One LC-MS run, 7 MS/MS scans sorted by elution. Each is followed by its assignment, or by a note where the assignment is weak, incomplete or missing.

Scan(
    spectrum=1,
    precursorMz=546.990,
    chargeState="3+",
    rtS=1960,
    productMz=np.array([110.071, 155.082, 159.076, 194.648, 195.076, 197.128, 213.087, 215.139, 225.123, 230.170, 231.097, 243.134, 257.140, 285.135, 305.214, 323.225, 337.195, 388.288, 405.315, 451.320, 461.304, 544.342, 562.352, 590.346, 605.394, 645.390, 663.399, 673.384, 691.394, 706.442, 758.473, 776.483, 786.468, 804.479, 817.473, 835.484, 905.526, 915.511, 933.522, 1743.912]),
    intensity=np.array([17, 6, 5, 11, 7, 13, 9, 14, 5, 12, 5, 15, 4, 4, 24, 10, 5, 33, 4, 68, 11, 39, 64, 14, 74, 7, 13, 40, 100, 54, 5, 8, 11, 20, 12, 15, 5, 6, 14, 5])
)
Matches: {"EK[TMTpro]ELETGPK[TMTpro]": "99%"}
Calculated monoisotopic mass: 1637.9485 Da
Protein: Src substrate cortactin (Cttn, Q66HL2)
Species: Rattus norvegicus
Assigned peaks: 155.082 (internal GP) | 159.076 (internal TG) | 213.087 (internal ET-H2O) | 215.139 (internal EL-CO) | 225.123 (internal EL-H2O) | 231.097 (internal ET) | 243.134 (internal EL) | 305.214 (intact tag) | 337.195 (b3-H2O++) | 451.320 (y1) | 544.342 (b2-H2O) | 562.352 (b2) | 605.394 (y3) | 663.399 (a3) | 673.384 (b3-H2O) | 691.394 (b3) | 706.442 (y4) | 776.483 (a4) | 786.468 (b4-H2O) | 804.479 (b4) | 817.473 (y5-H2O) | 835.484 (y5) | 905.526 (a5) | 915.511 (b5-H2O) | 933.522 (b5)

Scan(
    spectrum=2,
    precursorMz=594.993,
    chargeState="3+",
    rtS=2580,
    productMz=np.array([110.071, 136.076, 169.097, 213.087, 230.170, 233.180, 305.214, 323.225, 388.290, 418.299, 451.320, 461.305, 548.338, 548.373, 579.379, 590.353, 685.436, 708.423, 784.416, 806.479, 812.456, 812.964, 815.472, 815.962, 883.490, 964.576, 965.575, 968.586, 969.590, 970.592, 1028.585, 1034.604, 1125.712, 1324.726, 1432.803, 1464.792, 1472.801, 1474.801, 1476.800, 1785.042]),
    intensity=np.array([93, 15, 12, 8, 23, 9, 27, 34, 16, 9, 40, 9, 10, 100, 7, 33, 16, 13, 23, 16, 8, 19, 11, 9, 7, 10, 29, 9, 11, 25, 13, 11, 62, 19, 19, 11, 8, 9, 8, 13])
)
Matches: {"[TMTpro]-TTT[Phospho]PDVVHPK[TMTpro]": "40%", "[TMTpro]-TT[Phospho]TPDVVHPK[TMTpro]": "15%", "[TMTpro]-T[Phospho]TTPDVVHPK[TMTpro]": "5%"}
These differ only in where the modification sits.
Assigned peaks, taking the likeliest candidate: 110.071 (immonium H) | 305.214 (intact tag) | 451.320 (y1) | 548.338 (y7++) | 548.373 (y2) | 590.353 (b3-H3PO4) | 685.436 (y3)

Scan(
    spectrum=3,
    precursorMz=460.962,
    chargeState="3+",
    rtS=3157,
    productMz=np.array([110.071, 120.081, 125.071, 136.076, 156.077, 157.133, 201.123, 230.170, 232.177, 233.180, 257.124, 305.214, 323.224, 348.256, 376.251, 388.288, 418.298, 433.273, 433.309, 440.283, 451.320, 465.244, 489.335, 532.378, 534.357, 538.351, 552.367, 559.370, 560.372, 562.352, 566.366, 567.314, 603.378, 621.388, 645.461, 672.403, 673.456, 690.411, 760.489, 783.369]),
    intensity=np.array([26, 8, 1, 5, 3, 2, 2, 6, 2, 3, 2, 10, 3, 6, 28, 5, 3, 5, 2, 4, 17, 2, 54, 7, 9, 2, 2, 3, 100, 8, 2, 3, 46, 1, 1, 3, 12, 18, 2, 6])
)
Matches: {"[TMTpro]-ALAISS[Dehydrated]TK[TMTpro]": "55%", "[TMTpro]-ALAISST[Dehydrated]K[TMTpro]": "35%"}
These differ only in where the modification sits.
Protein: 3-oxoacyl-[acyl-carrier-protein] synthase, mitochondrial (Oxsm, G3V6R7)
Species: Rattus norvegicus
Assigned peaks, taking the likeliest candidate: 201.123 (internal IS) | 305.214 (intact tag) | 348.256 (a1) | 376.251 (b1) | 433.309 (y1-H2O) | 451.320 (y1) | 489.335 (b2) | 532.378 (a3) | 534.357 (y2-H2O) | 552.367 (y2) | 560.372 (b3) | 603.378 (y3-H2O) | 621.388 (y3) | 645.461 (a4) | 673.456 (b4) | 690.411 (y4-H2O) | 760.489 (b5)

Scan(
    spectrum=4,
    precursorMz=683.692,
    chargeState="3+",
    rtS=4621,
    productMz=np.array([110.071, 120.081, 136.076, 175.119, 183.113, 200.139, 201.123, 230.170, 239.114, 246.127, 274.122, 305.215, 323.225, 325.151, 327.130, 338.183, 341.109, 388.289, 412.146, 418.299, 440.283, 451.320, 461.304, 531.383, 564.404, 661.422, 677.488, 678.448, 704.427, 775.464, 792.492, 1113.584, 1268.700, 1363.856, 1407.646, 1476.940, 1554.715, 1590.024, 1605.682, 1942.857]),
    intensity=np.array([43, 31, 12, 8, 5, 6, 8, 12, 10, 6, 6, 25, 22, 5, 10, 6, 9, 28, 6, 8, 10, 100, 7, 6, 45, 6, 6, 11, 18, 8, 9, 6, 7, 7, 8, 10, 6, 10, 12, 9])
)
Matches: {"ENDAC[Carbamidomethyl]LVEVNLNNIK[TMTpro]": "90%"}
Calculated monoisotopic mass: 2048.0533 Da
Protein: Tropomodulin 3 (Tmod3, F7F0R0)
Species: Rattus norvegicus
Assigned peaks: 305.215 (intact tag) | 341.109 (b3-H2O) | 412.146 (b4-H2O) | 451.320 (y1) | 564.404 (y2) | 661.422 (y3-NH3) | 678.448 (y3) | 775.464 (y4-NH3) | 792.492 (y4)

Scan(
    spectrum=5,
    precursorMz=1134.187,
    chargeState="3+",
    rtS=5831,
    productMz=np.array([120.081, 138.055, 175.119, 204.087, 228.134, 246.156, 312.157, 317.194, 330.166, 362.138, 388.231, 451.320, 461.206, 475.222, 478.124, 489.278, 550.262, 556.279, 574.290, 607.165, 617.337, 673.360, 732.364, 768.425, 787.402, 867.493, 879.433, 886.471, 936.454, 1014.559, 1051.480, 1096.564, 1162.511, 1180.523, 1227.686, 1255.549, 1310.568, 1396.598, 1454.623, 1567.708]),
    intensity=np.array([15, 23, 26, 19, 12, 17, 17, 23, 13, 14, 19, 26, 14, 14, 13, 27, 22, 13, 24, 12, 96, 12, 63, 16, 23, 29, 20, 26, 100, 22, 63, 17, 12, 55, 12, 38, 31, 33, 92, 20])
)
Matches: {"[TMTpro]-YPN[Deamidated]FDVEYTPEDLASVPPMTYDPYDR via the M+1 peak": "50%", "[TMTpro]-YPNFDVEYTPEDLASVPPMTYDPYDR via the M+2 peak": "10%", "[TMTpro]-MGVTTSRPSC[Carbamidomethyl]TC[Carbamidomethyl]C[Carbamidomethyl]SC[Carbamidomethyl]FSDC[Carbamidomethyl]GARRLLR via the M+1 peak": "5%"}
Assigned peaks, taking the likeliest candidate: 120.081 (immonium F) | 175.119 (y1) | 550.262 (y4)

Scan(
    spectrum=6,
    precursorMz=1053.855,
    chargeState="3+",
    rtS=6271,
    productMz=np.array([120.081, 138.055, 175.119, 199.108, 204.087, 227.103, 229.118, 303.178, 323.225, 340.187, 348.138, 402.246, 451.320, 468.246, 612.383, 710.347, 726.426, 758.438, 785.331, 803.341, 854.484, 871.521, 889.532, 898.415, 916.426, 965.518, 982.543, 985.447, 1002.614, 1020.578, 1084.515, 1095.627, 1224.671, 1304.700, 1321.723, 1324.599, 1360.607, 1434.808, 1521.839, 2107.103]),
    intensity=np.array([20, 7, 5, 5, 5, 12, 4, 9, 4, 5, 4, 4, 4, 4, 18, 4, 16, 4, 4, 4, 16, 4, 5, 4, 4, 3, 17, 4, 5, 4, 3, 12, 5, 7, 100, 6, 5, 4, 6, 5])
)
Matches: {"[TMTpro]-N[Deamidated]GVISLIDC[Carbamidomethyl]TLLDDPENMDDDGK[TMTpro] via the M+1 peak": "60%"}
Assigned peaks: 303.178 (y3-H2O++) | 451.320 (y1) | 758.438 (b5-H2O) | 871.521 (b6-H2O) | 889.532 (b6) | 1002.614 (b7) | 1324.599 (y9)

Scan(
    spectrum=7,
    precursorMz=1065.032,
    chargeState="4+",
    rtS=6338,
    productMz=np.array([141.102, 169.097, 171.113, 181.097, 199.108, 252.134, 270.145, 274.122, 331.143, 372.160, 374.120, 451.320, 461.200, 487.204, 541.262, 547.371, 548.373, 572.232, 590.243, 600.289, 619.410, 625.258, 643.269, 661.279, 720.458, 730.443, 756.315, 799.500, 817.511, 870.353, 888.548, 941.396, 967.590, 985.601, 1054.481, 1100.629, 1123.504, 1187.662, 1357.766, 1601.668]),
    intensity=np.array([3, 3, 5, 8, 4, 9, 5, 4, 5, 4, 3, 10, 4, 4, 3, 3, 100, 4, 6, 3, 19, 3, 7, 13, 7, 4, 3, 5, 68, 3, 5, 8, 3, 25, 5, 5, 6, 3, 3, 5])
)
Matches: {"SSSQAEAPSGPDSTNNALSLLDEELLC[Carbamidomethyl]LGLSDPAPTAPK[TMTpro]": "90%"}
Calculated monoisotopic mass: 4256.0967 Da
Protein: ADP-ribosylation factor-binding protein GGA3 (Gga3, A0A0G2JV04)
Species: Rattus norvegicus
Assigned peaks: 141.102 (internal AP-CO) | 169.097 (internal AP) | 171.113 (internal LG) | 181.097 (internal PT-H2O) | 199.108 (internal PT) | 252.134 (internal APT-H2O) | 270.145 (internal APT) | 274.122 (internal LC[Carbamidomethyl]) | 331.143 (internal C[Carbamidomethyl]LG) | 374.120 (internal DEE) | 451.320 (y1) | 461.200 (b5) | 487.204 (internal LDEE) | 548.373 (y2) | 572.232 (b6-H2O) | 590.243 (b6) | 619.410 (y3) | 643.269 (b7-H2O) | 661.279 (b7) | 720.458 (y4) | 799.500 (y5-H2O) | 817.511 (y5) | 888.548 (y6) | 967.590 (y7-H2O) | 985.601 (y7) | 1100.629 (y8) | 1187.662 (y9) | 1357.766 (y11) | 1601.668 (b17)

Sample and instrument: Taxon: Rattus norvegicus. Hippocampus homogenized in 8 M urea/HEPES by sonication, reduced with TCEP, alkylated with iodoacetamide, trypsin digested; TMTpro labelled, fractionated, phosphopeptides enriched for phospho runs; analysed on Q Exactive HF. Sample conditions: material: hippocampus; time: young adult (8 weeks old at start); tmt mix: ethanol gavage and water gavage rats; fraction: 16. Proteolytic enzyme: trypsin. What were the spectra measured on? Q Exactive HF.